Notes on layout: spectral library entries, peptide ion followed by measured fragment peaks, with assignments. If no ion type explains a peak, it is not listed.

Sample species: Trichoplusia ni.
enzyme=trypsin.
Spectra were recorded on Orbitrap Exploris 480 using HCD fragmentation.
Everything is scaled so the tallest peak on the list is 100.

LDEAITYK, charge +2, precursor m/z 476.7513
129.102  80.79% <y1-18>
130.086  64.96% <y1-17>
147.113  100.00% <y1>
201.123  38.23% <a2>
229.118  34.49% <b2>
310.177  30.63% <y2>
358.162  30.18% <b3>
411.224  48.36% <y3>
524.306  22.55% <y4>
595.349  29.24% <y5>
724.389  48.04% <y6>
839.415  66.29% <y7>
P(correct): 0.99

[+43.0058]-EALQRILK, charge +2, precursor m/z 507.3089
129.102  43.36% <y1-18>
130.086  43.46% <y1-17>
145.061  36.43% <a1>
147.113  60.64% <y1>
173.056  100.00% <b1>
244.093  54.25% <b2>
260.197  19.62% <y2>
312.658  5.74% <b5-17(2+)>
321.172  23.83% <b5(2+)>
329.224  5.28% <y5(2+)>
357.177  8.11% <b3>
385.766  22.01% <y6(2+)>
398.251  4.86% <int LQR>
421.284  36.45% <y7(2+)>
469.287  11.15% <int ALQR>
498.794  11.77% <precursor-17(2+)>
511.332  5.46% <int LQRI>
529.385  18.12% <y4>
624.310  9.34% <b5-17>
640.415  14.10% <y5-17>
641.337  31.69% <b5>
657.441  73.63% <y5>
726.426  11.66% <a6>
737.394  6.24% <b6-17>
753.500  5.39% <y6-17>
754.423  30.05% <b6>
770.525  50.29% <y6>
839.510  15.97% <a7>
841.562  73.10% <y7>
850.475  6.65% <b7-17>
867.505  23.60% <b7>
P(correct): 0.90